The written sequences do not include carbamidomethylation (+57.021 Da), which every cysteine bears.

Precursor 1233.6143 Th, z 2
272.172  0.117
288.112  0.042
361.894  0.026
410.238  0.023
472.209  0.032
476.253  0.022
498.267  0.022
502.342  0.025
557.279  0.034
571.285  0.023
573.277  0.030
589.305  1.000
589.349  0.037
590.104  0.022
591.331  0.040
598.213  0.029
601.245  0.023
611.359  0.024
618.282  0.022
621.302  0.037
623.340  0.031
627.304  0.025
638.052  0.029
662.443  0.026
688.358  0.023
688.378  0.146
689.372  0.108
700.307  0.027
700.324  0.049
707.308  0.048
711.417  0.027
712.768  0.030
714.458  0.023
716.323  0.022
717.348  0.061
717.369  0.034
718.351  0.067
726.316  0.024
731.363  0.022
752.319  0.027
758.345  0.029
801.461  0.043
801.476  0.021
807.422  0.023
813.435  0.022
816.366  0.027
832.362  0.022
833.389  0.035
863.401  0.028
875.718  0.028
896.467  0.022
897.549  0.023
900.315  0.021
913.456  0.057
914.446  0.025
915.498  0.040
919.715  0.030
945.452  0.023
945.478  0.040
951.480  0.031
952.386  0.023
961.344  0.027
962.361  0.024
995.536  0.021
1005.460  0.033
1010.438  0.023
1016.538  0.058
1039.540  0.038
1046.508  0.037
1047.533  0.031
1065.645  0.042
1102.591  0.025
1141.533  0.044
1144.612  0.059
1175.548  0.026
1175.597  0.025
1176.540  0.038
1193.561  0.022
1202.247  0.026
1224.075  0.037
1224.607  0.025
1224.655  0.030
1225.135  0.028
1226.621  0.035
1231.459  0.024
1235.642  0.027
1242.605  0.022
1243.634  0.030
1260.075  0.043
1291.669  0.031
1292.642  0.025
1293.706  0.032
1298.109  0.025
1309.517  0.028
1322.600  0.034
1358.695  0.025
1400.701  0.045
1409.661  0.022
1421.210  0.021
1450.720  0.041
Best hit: unidentified

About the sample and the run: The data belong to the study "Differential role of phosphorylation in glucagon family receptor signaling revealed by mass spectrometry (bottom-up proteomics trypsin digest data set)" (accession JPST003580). Sample species: Homo sapiens. The sample: strain: FreeStyle 293-F; material: cells; treatment: glucagon (1-29); dose: 1 µM; time: 10 min. Proteolytic enzyme: trypsin.